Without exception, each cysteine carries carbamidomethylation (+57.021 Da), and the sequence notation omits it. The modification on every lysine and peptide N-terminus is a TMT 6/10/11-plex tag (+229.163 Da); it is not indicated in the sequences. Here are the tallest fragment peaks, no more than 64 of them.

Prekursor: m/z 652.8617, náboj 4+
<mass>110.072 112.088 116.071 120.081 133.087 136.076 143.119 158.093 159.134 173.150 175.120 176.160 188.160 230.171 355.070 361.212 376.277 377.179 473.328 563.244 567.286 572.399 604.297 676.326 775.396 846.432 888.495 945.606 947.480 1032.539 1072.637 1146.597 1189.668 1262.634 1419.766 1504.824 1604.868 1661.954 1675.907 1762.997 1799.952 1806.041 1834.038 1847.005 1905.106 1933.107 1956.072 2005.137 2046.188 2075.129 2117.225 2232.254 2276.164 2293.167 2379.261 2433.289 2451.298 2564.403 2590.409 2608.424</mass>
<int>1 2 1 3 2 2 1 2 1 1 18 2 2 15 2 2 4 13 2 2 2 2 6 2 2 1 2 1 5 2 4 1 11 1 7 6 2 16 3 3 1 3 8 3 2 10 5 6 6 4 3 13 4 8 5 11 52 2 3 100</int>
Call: GMADKLDKDTAVLADSDR
Probability: 99%
Modified residues: only the fixed ones
Formula: C102[13C]12H193N26[15N]3O37S
Calculated monoisotopic mass: 2607.4147 Da
Error: +1.2 ppm
Explained intensity: 63%
Bond coverage: 10 of 17
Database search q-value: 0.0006
Source protein: Hypothetical outer membrane protein (H16_A2046, Q0KA25)
Protein positions: 76-93
Taxon: Cupriavidus necator
Measured neutral mass: 2607.418 Da
Order not shown by the fragments: G1-D4, K5-D7, K8-D9, S16-D17
Explained peaks: y1 = 175.120 | y3 = 377.179 | y5 = 563.244 | y6 = 676.326 | y7 = 775.396 | y8 = 846.432 | y9 = 947.480 | y11 = 1419.766 | y14 = 2005.137 | b4 = 604.297 | b7 = 1189.668 | b9 = 1661.954 | b10 = 1762.997 | b11 = 1834.038 | b12 = 1933.107 | b13 = 2046.188 | b14 = 2117.225 | b15 = 2232.254 | y1-NH3 = 158.093 | a11 = 1806.041 | a12 = 1905.106 | prec = 2608.424 | immonium R-NH3 = 112.088 | cleaved tag = 230.171

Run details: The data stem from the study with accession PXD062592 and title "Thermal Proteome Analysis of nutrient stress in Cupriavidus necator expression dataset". The sample was obtained from Cupriavidus necator H16. Sample conditions: strain: H16; material: cells. For digestion, trypsin was used. The data come from Q Exactive. Fragment peaks have been charge-reduced to 1+ wherever their charge could be determined.